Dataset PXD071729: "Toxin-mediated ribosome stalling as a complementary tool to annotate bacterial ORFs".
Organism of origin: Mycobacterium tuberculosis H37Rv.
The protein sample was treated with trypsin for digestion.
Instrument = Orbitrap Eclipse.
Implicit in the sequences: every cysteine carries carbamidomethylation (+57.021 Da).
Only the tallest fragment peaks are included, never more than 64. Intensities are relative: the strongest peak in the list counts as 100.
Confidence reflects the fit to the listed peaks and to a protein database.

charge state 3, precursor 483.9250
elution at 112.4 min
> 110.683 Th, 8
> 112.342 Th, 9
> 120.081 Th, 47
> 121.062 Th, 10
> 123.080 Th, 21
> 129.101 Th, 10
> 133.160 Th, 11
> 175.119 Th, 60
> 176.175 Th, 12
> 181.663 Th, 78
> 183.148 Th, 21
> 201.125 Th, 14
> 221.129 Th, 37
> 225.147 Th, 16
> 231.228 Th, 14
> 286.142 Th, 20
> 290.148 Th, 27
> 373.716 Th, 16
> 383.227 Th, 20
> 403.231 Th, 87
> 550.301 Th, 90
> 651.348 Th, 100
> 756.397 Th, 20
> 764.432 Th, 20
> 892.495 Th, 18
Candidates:
1. ESIVEGALTFLDR [0.99]
Modified residues: none | Calculated mass: 1448.7511 Da | Explained intensity: 63% | Cleavages seen: 7 of 12 | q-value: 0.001 | Protein match: Uncharacterized HTH-type transcriptional regulator Rv0681 (Rv0681, O53789) | Protein positions: 32-44 | Species: Mycobacterium tuberculosis
Ion assignments:
120.081  immonium F
175.119  y1
201.125  int SI
286.142  int VEG
290.148  y2
373.716  y6-H2O++
403.231  y3
550.301  y4
651.348  y5
764.432  y6
892.495  y8